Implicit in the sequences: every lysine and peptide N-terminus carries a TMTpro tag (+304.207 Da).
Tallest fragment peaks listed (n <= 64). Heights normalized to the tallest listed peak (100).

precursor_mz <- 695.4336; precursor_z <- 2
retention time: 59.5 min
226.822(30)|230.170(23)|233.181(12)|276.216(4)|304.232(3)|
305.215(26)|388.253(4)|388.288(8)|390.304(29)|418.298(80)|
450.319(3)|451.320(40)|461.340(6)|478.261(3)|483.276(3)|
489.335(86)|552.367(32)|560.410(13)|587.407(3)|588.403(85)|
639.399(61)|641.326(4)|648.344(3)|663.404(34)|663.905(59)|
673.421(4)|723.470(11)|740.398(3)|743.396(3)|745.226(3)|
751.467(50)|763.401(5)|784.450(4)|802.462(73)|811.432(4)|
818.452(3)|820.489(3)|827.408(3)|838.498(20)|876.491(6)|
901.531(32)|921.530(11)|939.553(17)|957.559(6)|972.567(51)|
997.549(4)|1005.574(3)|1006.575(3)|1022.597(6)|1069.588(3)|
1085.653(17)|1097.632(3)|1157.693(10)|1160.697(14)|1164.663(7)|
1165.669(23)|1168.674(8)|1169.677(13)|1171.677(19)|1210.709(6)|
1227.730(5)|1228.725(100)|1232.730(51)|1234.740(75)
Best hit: LAVYSTK
How sure: confident
PTMs: only the fixed ones | Chemical formula: C52[13C]14H110N10[15N]4O17 | Theoretical neutral mass: 1388.8524 Da | Precursor error: +0.1 ppm | Matched intensity: 55% | Neutral mass: 1388.853 Da | Residues the ladder does not order: none
Peak assignments:
226.822(30) ?|230.170(23) ?|233.181(12) ?|276.216(4) ?|304.232(3) ?|
305.215(26) cleaved tag|388.253(4) ?|388.288(8) ?|390.304(29) a1+|418.298(80) b1+|
450.319(3) ?|451.320(40) y1+|461.340(6) a2+|478.261(3) ?|483.276(3) ?|
489.335(86) b2+|552.367(32) y2+|560.410(13) a3+|587.407(3) ?|588.403(85) b3+|
639.399(61) y3+|641.326(4) ?|648.344(3) ?|663.404(34) ?|663.905(59) ?|
673.421(4) ?|723.470(11) a4+|740.398(3) ?|743.396(3) ?|745.226(3) ?|
751.467(50) b4+|763.401(5) ?|784.450(4) y4-H2O+|802.462(73) y4+|811.432(4) ?|
818.452(3) ?|820.489(3) b5-H2O+|827.408(3) ?|838.498(20) b5+|876.491(6) ?|
901.531(32) y5+|921.530(11) b6-H2O+|939.553(17) b6+|957.559(6) ?|972.567(51) y6+|
997.549(4) ?|1005.574(3) ?|1006.575(3) ?|1022.597(6) ?|1069.588(3) ?|
1085.653(17) ?|1097.632(3) ?|1157.693(10) ?|1160.697(14) ?|1164.663(7) ?|
1165.669(23) ?|1168.674(8) ?|1169.677(13) ?|1171.677(19) ?|1210.709(6) ?|
1227.730(5) ?|1228.725(100) ?|1232.730(51) ?|1234.740(75) ?

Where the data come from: The proteins had been digested by trypsin. Tandem mass spectra were obtained on Orbitrap Fusion Lumos.